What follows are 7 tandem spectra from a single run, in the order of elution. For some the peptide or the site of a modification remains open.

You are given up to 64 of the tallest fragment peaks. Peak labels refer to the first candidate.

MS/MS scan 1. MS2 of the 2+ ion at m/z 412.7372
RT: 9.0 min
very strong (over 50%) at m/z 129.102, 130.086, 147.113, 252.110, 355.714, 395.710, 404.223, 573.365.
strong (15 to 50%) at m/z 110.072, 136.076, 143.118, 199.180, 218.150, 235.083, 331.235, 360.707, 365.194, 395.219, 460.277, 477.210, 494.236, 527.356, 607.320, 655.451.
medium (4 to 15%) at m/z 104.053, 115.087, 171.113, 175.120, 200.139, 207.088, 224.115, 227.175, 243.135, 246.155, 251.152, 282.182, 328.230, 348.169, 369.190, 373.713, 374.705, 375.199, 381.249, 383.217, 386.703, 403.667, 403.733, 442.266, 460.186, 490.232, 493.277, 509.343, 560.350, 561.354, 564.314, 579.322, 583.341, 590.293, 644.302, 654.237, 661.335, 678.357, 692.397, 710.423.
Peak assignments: 147.113 (y1 +K); 218.150 (y2 +A); 331.235 (y3 +L); 460.277 (y4 +E); 573.365 (y5 +I); 710.423 (y6 +H); 355.714 (y6^2+); 252.110 (b2 +NH); 365.194 (b3 +I); 494.236 (b4 +E); 607.320 (b5 +L); 678.357 (b6 +A); 129.102 (y1-H2O); 130.086 (y1-NH3); 200.139 (y2-H2O); 442.266 (y4-H2O); 235.083 (b2-NH3); 348.169 (b3-NH3); 477.210 (b4-NH3); 590.293 (b5-NH3); 661.335 (b6-NH3); 224.115 (a2); 579.322 (a5); 403.733 (p-H2O^2+); 404.223 (p-NH3^2+); 243.135 (int IE); 251.152 (int HI); 493.277 (int HIEL); 110.072 (immonium H)
Candidate: NHIELAK
Confidence: 95%
Molecular formula: C36H61N11O11

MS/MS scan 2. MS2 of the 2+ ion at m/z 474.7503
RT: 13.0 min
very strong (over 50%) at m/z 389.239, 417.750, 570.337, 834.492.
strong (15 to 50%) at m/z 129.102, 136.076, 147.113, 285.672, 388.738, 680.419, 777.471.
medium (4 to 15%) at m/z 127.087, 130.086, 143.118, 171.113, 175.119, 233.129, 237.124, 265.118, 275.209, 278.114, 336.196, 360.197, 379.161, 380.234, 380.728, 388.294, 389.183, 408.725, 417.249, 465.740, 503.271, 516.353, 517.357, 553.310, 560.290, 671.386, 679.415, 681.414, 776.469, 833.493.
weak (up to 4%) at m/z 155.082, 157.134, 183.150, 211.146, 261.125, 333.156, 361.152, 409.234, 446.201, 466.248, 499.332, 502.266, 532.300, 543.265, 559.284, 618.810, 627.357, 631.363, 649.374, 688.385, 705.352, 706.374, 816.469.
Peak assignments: 175.119 (y1 +R); 360.197 (y3 +AN); 570.337 (y5 +PI); 285.672 (y5^2+); 671.386 (y6 +T); 336.196 (y6^2+); 278.114 (b3 +GGY); 379.161 (b4 +T); 553.310 (y5-NH3); 408.725 (y7-H2O^2+); 361.152 (b4-H2O); 465.740 (p-H2O^2+); 136.076 (immonium Y)
Candidate: GGYTPIANR
Confidence: 45%
Other possibilities: something unlisted (55%)

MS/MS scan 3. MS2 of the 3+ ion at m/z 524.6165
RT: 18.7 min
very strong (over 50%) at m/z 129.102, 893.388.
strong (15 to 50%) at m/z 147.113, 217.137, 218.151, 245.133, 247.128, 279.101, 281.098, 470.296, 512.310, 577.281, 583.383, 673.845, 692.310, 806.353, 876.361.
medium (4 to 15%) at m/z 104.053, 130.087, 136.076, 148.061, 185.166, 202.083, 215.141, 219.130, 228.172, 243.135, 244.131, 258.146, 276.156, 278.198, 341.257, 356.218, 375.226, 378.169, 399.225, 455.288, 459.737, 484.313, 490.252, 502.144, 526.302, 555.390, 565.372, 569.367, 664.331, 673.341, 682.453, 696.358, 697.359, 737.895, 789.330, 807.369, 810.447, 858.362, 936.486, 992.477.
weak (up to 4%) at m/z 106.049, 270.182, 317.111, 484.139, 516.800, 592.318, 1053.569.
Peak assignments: none made
Candidate: no peptide assigned

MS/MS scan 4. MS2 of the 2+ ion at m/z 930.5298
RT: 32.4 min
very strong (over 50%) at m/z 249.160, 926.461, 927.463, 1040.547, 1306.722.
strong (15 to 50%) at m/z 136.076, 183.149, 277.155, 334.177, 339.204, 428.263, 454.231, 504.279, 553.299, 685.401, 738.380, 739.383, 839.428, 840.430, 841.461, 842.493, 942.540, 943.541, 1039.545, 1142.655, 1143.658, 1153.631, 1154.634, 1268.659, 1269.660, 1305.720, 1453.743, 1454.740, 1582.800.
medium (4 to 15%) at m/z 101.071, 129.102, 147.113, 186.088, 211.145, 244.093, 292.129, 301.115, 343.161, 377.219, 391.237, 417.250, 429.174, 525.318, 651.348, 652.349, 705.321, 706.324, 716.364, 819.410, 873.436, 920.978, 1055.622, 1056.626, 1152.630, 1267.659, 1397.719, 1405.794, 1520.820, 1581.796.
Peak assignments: none made
Candidate: unidentified
Several fragments fit a peptide of similar m/z: LYGAGQDLLSTSFSGNVK, charge 2, m/z 928.98; its peaks: 147.113 (y1); 277.155 (b2); 334.177 (b3); 504.279 (y5); 651.348 (y6); 705.321 (b7); 738.380 (y7); 839.428 (y8); 926.461 (y9); 1039.545 (y10); 1152.630 (y11); 1267.659 (y12)

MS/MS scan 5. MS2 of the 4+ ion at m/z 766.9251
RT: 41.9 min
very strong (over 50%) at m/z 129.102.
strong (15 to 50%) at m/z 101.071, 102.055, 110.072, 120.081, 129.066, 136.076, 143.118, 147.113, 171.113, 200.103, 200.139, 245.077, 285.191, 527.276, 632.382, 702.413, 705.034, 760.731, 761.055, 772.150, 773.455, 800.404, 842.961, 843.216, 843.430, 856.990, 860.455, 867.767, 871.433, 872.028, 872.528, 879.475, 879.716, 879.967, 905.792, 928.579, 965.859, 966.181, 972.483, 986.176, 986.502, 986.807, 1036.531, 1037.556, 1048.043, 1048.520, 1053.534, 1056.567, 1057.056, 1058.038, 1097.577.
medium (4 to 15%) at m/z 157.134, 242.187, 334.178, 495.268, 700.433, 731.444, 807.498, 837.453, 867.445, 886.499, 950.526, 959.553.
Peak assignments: 147.113 (y1 +K); 632.382 (y6); 731.444 (y7 +V); 700.433 (y13^2+); 807.498 (y15^2+ +TL); 872.028 (y16^2+ +E); 928.579 (y17^2+ +I); 129.102 (y1-H2O); 102.055 (immonium E); 120.081 (immonium F)
Candidate: GTFVKDMDESVIETLISKNLLVNSGKVK
Confidence: 45%
Other possibilities: GTFVKDMDESVIETLLSKNLLVNSGKVK (45%)
The I/L forms fit the peaks equally well.
Another precursor seems to contribute: AVYVKFEISQELEEKTAEVVANAEKIK, charge 4, m/z 767.17; its peaks: 171.113 (b2); 334.178 (b3); 702.413 (y6); 773.455 (y7); 837.453 (b7); 872.528 (y8)

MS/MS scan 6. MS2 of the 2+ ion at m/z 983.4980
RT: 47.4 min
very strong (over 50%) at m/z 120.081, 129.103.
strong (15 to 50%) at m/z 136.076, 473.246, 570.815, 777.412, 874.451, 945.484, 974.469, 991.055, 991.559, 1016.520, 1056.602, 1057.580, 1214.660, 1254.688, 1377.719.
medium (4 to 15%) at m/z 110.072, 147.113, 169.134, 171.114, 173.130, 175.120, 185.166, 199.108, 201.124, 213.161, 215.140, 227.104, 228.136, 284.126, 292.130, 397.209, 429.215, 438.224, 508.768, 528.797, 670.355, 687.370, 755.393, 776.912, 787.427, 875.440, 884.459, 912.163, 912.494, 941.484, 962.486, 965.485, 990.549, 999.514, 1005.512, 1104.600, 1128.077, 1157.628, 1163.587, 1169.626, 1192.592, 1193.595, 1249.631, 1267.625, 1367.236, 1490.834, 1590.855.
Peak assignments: none made
Candidate: none found
Several fragments fit a peptide of similar m/z: AGLKEGNFGAAFGNVDENMLEGFALYGTPEEVVEKVK, charge 4, m/z 983.24; its peaks: 147.113 (y1); 670.355 (b7); 945.484 (b10); 1016.520 (b11); 1163.587 (b12); 1214.660 (y11); 1377.719 (y12)

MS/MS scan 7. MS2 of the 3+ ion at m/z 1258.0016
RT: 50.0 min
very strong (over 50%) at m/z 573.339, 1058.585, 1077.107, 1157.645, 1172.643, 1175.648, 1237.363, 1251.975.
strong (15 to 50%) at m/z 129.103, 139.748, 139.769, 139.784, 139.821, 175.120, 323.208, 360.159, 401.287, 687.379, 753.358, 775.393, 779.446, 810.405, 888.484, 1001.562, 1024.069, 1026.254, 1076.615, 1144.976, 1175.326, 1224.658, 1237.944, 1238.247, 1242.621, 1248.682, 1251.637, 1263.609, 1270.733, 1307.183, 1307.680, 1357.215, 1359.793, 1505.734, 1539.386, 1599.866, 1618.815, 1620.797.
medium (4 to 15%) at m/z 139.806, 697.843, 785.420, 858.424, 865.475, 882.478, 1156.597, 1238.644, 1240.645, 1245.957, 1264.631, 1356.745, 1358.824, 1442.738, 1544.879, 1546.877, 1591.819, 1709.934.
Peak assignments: 175.120 (y1 +R); 401.287 (y3 +IL); 573.339 (y5 +GD); 775.393 (y7 +SD); 888.484 (y8 +L); 1001.562 (y9 +I); 1058.585 (y10 +G); 1157.645 (y11 +V); 1270.733 (y12 +L); 360.159 (b3 +MDL); 1251.637 (b22^2+); 1442.738 (b26^2+); 1242.621 (b22-H2O^2+); 1591.819 (b29-NH3^2+); 1251.975 (p-H2O^3+)
Candidate: MDLHGDGREIINQLPVVNSENK[+42.0106]LVGILSDGDILR
Confidence: 90%
Molecular formula: C162H271N47O54S

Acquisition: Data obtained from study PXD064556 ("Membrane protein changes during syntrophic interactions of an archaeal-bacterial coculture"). Organisms in this study: Nitratidesulfovibrio vulgaris str. Hildenborough and Methanococcus maripaludis S2. Experimental condition: treatment: monoculture; material: whole cells; medium: CCMA medium, anaerobic, 37 °C; time: stationary phase. enzyme=trypsin. Fragmentation was carried out by HCD, with Orbitrap Exploris 480 as the instrument.